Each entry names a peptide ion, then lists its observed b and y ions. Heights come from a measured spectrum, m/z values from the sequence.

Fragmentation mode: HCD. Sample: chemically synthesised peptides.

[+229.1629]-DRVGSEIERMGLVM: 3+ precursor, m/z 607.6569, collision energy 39
    150.0583 (1000) <y1+>
    249.1267 (406) <y2+>
    251.1528 (567) <b2++>
    345.1971 (514) <b1+>
    372.7137 (81) <b5++>
    437.2350 (729) <b6++>
    493.7770 (514) <b7++>
    558.2983 (865) <b8++>
    636.3489 (108) <b9++>
    701.8691 (81) <b10++>
    706.3738 (189) <y6+>
    730.3799 (406) <b11++>
    738.8867 (162) <y13++>
    744.4202 (81) <b5+>
    786.9219 (216) <b12++>
    835.4164 (189) <y7+>
    948.5005 (216) <y8+>
    1077.5431 (81) <y9+>
    1115.5895 (81) <b8+>
    1221.5966 (189) <y11+>

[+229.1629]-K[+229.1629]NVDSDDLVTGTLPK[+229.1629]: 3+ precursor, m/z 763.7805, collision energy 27
    237.1679 (40) <y2++>
    293.7099 (20) <y3++>
    376.2757 (50) <y1+>
    400.7733 (20) <b3++>
    423.2683 (10) <y6++>
    458.2868 (240) <b4++>
    473.3285 (1000) <y2+>
    501.8029 (20) <b5++>
    559.3163 (180) <b6++>
    586.4125 (120) <y3+>
    587.4281 (30) <b1+>
    616.8298 (650) <b7++>
    673.3718 (650) <b8++>
    687.4603 (90) <y4+>
    722.9060 (850) <b9++>
    744.4817 (260) <y5+>
    773.4299 (310) <b10++>
    801.9406 (130) <b11++>
    845.5294 (350) <y6+>
    851.9567 (20) <y14++>
    852.4644 (210) <b12++>
    909.0065 (170) <b13++>
    915.5664 (10) <b4+>
    944.5978 (60) <y7+>
    1057.6819 (40) <y8+>
    1172.7089 (20) <y9+>
    1232.6523 (20) <b7+>
    1345.7363 (20) <b8+>
    1374.7678 (10) <y11+>
    1444.8048 (20) <b9+>

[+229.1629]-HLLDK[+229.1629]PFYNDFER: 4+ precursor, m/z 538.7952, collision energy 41
    175.1190 (310) <y1+>
    184.1182 (90) <b1++>
    226.1186 (20) <y3++>
    240.6602 (70) <b2++>
    297.2023 (30) <b3++>
    304.1616 (80) <y2+>
    354.7157 (260) <b4++>
    355.8989 (170) <b5+++>
    367.2291 (1000) <b1+>
    388.2498 (60) <b6+++>
    451.2299 (360) <y3+>
    480.3132 (520) <b2+>
    533.3447 (590) <b5++>
    566.2569 (140) <y4+>
    581.8711 (40) <b6++>
    593.3973 (60) <b3+>
    655.4053 (70) <b7++>
    680.2998 (280) <y5+>
    708.4242 (360) <b4+>
    722.8748 (50) <y9++>
    780.3882 (20) <y10++>
    843.3632 (210) <y6+>
    990.4316 (110) <y7+>
    1087.4844 (90) <y8+>

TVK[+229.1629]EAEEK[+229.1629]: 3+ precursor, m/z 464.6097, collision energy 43
    201.1234 (300) <b2+>
    279.6943 (110) <b3++>
    376.2757 (1000) <y1+>
    505.3183 (830) <y2+>
    558.3813 (330) <b3+>
    596.3529 (560) <y6++>
    634.3609 (850) <y3+>
    645.8871 (40) <y7++>
    705.3980 (370) <y4+>
    834.4406 (90) <y5+>
    1016.5461 (60) <b7+>

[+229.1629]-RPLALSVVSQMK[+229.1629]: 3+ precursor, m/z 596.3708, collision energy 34
    318.1910 (40) <y3++>
    334.2263 (50) <b4++>
    361.7071 (50) <y4++>
    376.2757 (560) <y1+>
    386.2713 (50) <b1+>
    390.7683 (100) <b5++>
    411.2413 (20) <y5++>
    434.2843 (520) <b6++>
    483.3241 (100) <b2+>
    483.8185 (990) <b7++>
    507.3162 (740) <y2+>
    533.3527 (860) <b8++>
    576.8687 (390) <b9++>
    635.3748 (340) <y3+>
    640.8980 (230) <b10++>
    667.4453 (30) <b4+>
    706.4183 (80) <b11++>
    722.4068 (1000) <y4+>
    780.5293 (50) <b5+>
    821.4752 (300) <y5+>
    867.5613 (190) <b6+>
    920.5436 (30) <y6+>
    966.6298 (200) <b7+>
    1007.5757 (40) <y7+>
    1065.6982 (90) <b8+>
    1152.7302 (40) <b9+>
    1280.7888 (10) <b10+>

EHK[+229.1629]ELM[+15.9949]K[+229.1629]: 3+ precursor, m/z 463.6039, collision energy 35
    262.1592 (154) <y2++>
    267.1088 (769) <b2+>
    312.6870 (1000) <b3++>
    318.7012 (38) <y3++>
    376.2757 (961) <y1+>
    377.2083 (500) <b4++>
    383.2225 (38) <y4++>
    433.7503 (212) <b5++>
    507.2680 (38) <b6++>
    523.3112 (673) <y2+>
    561.8515 (519) <y5++>
    624.3667 (38) <b3+>
    636.3952 (192) <y3+>
    753.4092 (58) <b4+>
    765.4378 (154) <y4+>
    866.4933 (38) <b5+>